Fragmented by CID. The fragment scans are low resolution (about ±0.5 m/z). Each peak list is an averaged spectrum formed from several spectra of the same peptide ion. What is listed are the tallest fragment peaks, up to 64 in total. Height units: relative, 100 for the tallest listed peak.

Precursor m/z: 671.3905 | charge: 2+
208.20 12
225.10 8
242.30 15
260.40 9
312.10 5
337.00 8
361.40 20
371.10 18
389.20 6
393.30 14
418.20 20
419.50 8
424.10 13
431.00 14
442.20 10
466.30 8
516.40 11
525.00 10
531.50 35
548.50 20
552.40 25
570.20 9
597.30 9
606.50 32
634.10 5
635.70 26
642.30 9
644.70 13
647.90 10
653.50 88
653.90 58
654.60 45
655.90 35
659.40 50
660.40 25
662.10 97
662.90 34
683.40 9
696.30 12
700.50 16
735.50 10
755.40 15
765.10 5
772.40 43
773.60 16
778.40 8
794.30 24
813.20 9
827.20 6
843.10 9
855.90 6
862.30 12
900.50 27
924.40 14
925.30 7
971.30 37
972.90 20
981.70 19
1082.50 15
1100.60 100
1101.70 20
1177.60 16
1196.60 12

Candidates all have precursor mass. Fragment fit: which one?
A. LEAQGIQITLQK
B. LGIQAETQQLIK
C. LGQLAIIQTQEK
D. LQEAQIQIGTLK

Option D, LQEAQIQIGTLK.

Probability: 99%
Annotated peaks: {"b2-17": 225.10, "y2": 260.40, "y3": 361.40, "b3": 371.10, "y4": 418.20, "b4-18": 424.10, "b4": 442.20, "y5": 531.50, "b5-18": 552.40, "b5": 570.20, "y6-17": 642.30, "y6": 659.40, "y6 isotope": 660.40, "precursor-18^2+": 662.10, "b6": 683.40, "y7-17": 755.40, "y7": 772.40, "y7 isotope": 773.60, "b7-17": 794.30, "y8": 900.50, "b8": 924.40, "b8 isotope": 925.30, "y9": 971.30, "b10": 1082.50, "y10": 1100.60, "y10 isotope": 1101.70, "b11-18": 1177.60}